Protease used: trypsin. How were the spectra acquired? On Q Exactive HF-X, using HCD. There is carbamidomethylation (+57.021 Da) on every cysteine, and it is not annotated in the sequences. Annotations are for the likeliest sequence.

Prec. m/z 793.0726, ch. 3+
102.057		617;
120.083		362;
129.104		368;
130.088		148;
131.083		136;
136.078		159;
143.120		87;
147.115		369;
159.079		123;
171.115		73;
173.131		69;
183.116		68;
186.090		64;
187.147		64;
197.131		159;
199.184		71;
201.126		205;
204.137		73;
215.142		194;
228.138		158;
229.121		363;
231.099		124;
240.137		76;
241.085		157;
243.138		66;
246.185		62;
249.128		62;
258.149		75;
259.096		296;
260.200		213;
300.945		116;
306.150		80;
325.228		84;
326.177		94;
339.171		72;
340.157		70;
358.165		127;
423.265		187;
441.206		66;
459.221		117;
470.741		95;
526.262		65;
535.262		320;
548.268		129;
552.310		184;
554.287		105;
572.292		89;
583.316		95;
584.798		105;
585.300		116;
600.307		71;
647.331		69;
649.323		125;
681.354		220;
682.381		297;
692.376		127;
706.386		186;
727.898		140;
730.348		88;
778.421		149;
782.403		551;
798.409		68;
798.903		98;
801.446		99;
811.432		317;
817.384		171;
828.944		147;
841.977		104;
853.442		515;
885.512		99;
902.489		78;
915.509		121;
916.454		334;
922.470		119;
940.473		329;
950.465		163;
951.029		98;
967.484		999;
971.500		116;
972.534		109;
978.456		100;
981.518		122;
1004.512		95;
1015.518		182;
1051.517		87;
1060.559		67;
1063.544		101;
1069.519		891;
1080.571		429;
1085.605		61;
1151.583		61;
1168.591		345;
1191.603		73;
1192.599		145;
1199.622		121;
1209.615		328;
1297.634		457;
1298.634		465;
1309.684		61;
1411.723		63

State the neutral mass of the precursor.
2376.196 Da, i.e. (m/z − 1.00728) × 3.

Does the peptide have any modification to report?
No modification to report.

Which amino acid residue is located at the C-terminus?
That is lysine (K).

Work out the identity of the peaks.
* 102.057 = imm(E)
* 129.104 = y1-H2O
* 130.088 = y1-NH3
* 136.078 = imm(Y)
* 147.115 = y1
* 186.090 = NA internal
* 197.131 = PV internal
* 201.126 = VE-CO internal
* 215.142 = EI-CO internal
* 228.138 = IN internal
* 229.121 = VE internal
* 231.099 = TE internal
* 241.085 = EE-H2O internal
* 243.138 = EI internal
* 259.096 = EE internal
* 260.200 = y2
* 325.228 = b3
* 326.177 = PVE internal
* 340.157 = VEE-H2O internal
* 358.165 = VEE internal
* 423.265 = y3
* 470.741 = b8²⁺
* 526.262 = b9-H2O²⁺
* 535.262 = b9²⁺
* 552.310 = y4
* 554.287 = PVEEV internal
* 583.316 = b5
* 584.798 = b10²⁺
* 585.300 = b10²⁺ isotope
* 649.323 = b11²⁺
* 681.354 = y5
* 682.381 = b6
* 782.403 = y6
* 798.409 = b14²⁺
* 798.903 = b14²⁺ isotope
* 811.432 = b7
* 853.442 = y7
* 922.470 = b8-H2O
* 940.473 = b8
* 950.465 = y8-NH3
* 967.484 = y8
* 1051.517 = b9-H2O
* 1063.544 = y9-NH3
* 1069.519 = b9
* 1080.571 = y9
* 1168.591 = b10
* 1191.603 = y10-H2O
* 1192.599 = y10-NH3
* 1209.615 = y10
* 1297.634 = b11
* 1298.634 = b11 isotope

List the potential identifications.
KPVEEVEEEVEINATEEYLK
Probability: 99%
Also possible: none

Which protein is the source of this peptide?
Large-conductance mechanosensitive channel (mscL, A0AAW9K6S6, Carnobacterium maltaromaticum), residues 99 to 118.

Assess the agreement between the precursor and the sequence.
Taking 793.0601 as the calculated m/z, the error equals +15.8 ppm.

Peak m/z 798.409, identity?
m/z 798.409, ion b14²⁺, the first 14 residues (KPVEEVEEEVEINA), charge 2+.

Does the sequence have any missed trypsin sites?
Missed sites: 0.